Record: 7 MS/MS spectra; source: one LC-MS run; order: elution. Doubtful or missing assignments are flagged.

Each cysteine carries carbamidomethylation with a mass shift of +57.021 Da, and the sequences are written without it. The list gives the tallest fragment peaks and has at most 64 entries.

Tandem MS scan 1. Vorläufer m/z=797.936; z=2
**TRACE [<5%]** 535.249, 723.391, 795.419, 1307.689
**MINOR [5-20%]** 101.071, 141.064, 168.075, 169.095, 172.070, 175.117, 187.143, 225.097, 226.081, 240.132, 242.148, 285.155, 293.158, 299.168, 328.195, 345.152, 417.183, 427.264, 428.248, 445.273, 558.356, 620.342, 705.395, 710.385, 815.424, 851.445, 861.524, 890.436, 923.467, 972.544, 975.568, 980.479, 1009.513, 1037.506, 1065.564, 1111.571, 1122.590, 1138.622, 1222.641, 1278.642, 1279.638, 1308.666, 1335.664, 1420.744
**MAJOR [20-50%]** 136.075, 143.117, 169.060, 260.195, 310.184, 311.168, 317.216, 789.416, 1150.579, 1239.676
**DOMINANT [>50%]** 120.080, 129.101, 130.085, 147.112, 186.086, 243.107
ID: ANGITYNRFIQGLK 99%
Formula: C72H115N21O20
Species: Streptomyces coelicolor
Fragment assignments:
101.071  imm Q
120.080  imm F
129.101  y1-18
130.085  y1-17
136.075  imm Y
147.112  y1
168.075  b2-18
169.060  b2-17
172.070  internal-NG
186.086  b2
225.097  b3-18
226.081  b3-17
242.148  internal-IQ
243.107  b3
260.195  y2
285.155  internal-NGI
299.168  internal-IQG
317.216  y3
427.264  y4-18
428.248  y4-17
445.273  y4
558.356  y5
620.342  y10^2+
705.395  y12^2+
789.416  prec-17^2+
861.524  y7
890.436  b8
975.568  y8
1009.513  a9
1037.506  b9
1122.590  a10
1138.622  y9
1150.579  b10
1222.641  y10-17
1239.676  y10
1278.642  b11
1279.638  b11 13C
1335.664  b12

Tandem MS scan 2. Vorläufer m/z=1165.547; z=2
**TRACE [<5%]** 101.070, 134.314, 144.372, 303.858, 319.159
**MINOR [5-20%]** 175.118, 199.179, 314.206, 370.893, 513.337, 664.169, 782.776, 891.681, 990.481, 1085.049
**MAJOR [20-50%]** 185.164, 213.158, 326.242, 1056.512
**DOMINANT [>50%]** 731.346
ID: IVLISDGEDTCAPLDPCEVAR 90%
Formula: C97H160N26O36S2
Species: Streptomyces coelicolor
Fragment assignments:
175.118  y1
185.164  a2
213.158  b2
314.206  internal-LIS
326.242  b3
731.346  y6
1056.512  y9

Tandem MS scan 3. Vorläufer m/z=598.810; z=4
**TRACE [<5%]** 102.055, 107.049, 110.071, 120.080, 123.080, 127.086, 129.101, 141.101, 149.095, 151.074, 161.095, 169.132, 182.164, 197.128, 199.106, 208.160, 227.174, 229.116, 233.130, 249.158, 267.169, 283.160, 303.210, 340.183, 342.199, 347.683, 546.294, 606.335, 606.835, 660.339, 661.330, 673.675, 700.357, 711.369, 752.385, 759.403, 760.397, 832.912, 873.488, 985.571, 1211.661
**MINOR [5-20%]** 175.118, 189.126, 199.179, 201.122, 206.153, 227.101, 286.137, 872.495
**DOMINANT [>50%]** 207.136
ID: M[+15.9949]LIAQRPSLTEEVVDEFRSR 90%
Formula: C102H170N30O34S
Species: Streptomyces coelicolor
Fragment assignments:
102.055  imm E
120.080  imm F
175.118  y1
197.128  b2-64
233.130  a2
283.160  y4^2+
347.683  y5^2+
673.675  y17^3+
711.369  y18^3+
Probably co-isolated: LLDLGAPEIIVNNEKR, charge 3, m/z 598.67; its peaks: b2 227.174, y2 303.210, b3 342.199, y4 546.294, y5 660.339, y6 759.403, y8 985.571, y10 1211.661

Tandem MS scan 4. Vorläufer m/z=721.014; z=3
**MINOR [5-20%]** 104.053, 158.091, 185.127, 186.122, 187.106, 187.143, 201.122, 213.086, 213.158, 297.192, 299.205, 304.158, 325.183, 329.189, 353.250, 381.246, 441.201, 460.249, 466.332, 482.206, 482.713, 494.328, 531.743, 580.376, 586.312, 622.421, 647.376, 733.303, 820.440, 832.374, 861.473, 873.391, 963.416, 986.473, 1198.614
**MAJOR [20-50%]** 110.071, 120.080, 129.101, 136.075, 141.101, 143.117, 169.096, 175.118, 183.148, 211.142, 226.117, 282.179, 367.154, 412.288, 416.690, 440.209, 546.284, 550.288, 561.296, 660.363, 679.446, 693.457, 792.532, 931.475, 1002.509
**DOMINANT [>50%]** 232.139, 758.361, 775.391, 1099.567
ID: M[+15.9949]RHYEVMVILDPDLEER 99%
Formula: C93H149N25O30S2
Species: Streptomyces coelicolor
Fragment assignments:
104.053  imm M
110.071  imm H
136.075  imm Y
158.091  y1-17
175.118  y1
304.158  y2
367.154  b5^2+
416.690  b6^2+
441.201  b3
482.206  b7^2+
531.743  b8^2+
546.284  y4
550.288  y9^2+
733.303  b5
758.361  y6
832.374  b6
873.391  y7
963.416  b7
986.473  y8
1099.567  y9
1198.614  y10

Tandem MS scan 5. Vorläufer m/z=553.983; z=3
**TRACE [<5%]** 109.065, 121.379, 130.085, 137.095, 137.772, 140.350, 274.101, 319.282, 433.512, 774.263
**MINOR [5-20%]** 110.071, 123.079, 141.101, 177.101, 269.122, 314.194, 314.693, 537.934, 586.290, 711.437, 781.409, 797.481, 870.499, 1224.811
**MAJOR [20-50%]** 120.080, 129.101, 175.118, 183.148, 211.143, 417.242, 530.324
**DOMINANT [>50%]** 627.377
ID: TGTGKTLGFGLPLLER 90%
Formula: C75H126N20O22
Species: Streptomyces coelicolor
Fragment assignments:
120.080  imm F
175.118  y1
183.148  internal-LP-28
211.143  internal-LP
314.194  y5^2+
417.242  y3
530.324  y4
627.377  y5
797.481  y7

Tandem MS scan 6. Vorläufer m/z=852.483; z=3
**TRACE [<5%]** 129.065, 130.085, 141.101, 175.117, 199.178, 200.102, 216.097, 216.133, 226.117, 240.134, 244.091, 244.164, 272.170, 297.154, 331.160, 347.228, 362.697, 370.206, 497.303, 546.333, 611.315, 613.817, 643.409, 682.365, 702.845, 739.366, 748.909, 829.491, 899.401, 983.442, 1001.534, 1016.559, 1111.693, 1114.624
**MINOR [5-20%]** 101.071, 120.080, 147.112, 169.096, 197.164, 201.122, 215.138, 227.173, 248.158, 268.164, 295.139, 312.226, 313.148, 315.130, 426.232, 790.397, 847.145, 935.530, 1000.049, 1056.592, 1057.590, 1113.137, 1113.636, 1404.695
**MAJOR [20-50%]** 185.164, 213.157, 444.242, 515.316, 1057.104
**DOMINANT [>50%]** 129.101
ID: DSKLIEGAIRDLTTITGQKPAVTK 90%
Formula: C111H195N31O37
Species: Streptomyces coelicolor
Fragment assignments:
101.071  imm Q
129.101  y1-18
130.085  y1-17
147.112  y1
201.122  y4-17^2+
248.158  y2
268.164  internal-PAV
313.148  b3-18
331.160  b3
347.228  y3
426.232  b4-18
444.242  b4
497.303  y5-18
515.316  y5
643.409  y6
935.530  y18^2+
1000.049  y19^2+
1056.592  y20^2+
1057.104  y20^2+ 13C
1113.137  y21^2+
1113.636  y21^2+ 13C

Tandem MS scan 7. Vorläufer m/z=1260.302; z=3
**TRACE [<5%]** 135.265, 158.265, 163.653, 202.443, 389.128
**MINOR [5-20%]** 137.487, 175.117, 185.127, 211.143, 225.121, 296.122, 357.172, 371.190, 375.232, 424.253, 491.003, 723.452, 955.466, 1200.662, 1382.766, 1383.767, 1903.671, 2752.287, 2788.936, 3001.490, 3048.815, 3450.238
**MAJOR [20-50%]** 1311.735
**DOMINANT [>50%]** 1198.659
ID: ELNIDAEGIDM[+15.9949]GPSPTDAALAADLALPIEELELTVR 60%
Fragment assignments:
175.117  y1
185.127  internal-AL
211.143  internal-LP
225.121  b2-18
357.172  b3
371.190  internal-AEGI
375.232  y3
955.466  b9
1198.659  y10
1311.735  y11
1382.766  y12
1383.767  y12 13C

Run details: Taxon: Streptomyces coelicolor A3(2). Sample conditions: strain: A3(2); material: 70S ribosome fraction; genotype: wblC deletion mutant; treatment: tetracycline; dose: 0.25 µg/ml; time: 2 h. Digestion was done with trypsin. The measurements used Q Exactive as the mass spectrometer and HCD for fragmentation.